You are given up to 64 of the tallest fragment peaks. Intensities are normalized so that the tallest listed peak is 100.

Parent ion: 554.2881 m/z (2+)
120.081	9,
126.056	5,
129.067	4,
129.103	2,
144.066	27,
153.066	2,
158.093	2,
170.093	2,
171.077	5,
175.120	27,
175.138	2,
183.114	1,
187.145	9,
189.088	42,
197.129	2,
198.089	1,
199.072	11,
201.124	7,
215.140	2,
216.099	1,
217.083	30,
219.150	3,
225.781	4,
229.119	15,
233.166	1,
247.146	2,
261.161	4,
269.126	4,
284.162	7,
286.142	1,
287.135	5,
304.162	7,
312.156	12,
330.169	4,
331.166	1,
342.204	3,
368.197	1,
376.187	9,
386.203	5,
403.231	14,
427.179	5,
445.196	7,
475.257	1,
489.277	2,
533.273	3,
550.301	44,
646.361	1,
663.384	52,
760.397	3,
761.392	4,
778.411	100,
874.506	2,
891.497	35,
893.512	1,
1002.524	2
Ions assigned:
F immonium	120.081
y1-NH3+	158.093
y1+	175.120
internal TI-CO	187.145
a2+	189.088
internal TI-H2O	197.129
b2-H2O+	199.072
internal ID-CO	201.124
internal TI	215.140
b2+	217.083
internal FV-CO	219.150
internal ID	229.119
internal LF-CO	233.166
internal FV	247.146
internal LF	261.161
y2-NH3+	287.135
y2+	304.162
b3-H2O+	312.156
b3+	330.169
internal IDL	342.204
internal DLF	376.187
y3-NH3+	386.203
y3+	403.231
b4-H2O+	427.179
b4+	445.196
internal DLFV	475.257
y4-NH3+	533.273
y4+	550.301
y5-NH3+	646.361
y5+	663.384
y6-H2O+	760.397
y6-NH3+	761.392
y6+	778.411
y7+	891.497
Likeliest peptide: DTIDLFVER, 0.99
Calculated monoisotopic mass: 1106.5608 Da
Share of listed intensity explained: 86%
Precursor neutral mass: 1106.562 Da
Stretches of unproven order: D1-T2

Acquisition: Protease for the digest: trypsin. Fragmented using HCD.